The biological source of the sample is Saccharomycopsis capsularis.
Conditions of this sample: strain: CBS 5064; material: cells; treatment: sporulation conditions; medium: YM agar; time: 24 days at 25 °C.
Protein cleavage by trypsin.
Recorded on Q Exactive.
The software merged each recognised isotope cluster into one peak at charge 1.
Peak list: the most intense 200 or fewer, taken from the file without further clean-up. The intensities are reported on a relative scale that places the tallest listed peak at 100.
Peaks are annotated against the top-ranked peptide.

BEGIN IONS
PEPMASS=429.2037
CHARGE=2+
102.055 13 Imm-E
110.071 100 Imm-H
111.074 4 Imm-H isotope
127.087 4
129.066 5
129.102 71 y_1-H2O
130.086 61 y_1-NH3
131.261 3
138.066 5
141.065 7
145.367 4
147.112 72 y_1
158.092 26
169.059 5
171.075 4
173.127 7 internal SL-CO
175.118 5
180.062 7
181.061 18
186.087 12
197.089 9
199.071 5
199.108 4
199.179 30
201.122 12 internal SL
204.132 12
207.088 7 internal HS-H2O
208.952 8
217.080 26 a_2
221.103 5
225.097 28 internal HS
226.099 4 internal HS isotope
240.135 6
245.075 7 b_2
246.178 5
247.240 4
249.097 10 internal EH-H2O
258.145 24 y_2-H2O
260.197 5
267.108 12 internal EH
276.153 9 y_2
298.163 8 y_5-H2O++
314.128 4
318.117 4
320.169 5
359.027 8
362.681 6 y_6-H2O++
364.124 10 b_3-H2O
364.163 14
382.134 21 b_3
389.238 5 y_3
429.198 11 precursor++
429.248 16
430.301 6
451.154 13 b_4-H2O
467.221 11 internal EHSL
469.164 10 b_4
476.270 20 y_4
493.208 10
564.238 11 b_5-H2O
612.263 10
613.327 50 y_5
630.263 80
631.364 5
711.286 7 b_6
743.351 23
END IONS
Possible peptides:
  DEHSLEK | very high, 98%
Molecular formula: C35H56N10O15 | Monoisotopic mass: 856.3927 Da | Precursor mass error: +0.2 ppm | Matched intensity: 63% | Backbone bonds with an ion: 5 of 6 | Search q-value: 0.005 | Order not shown by the fragments: D1-E2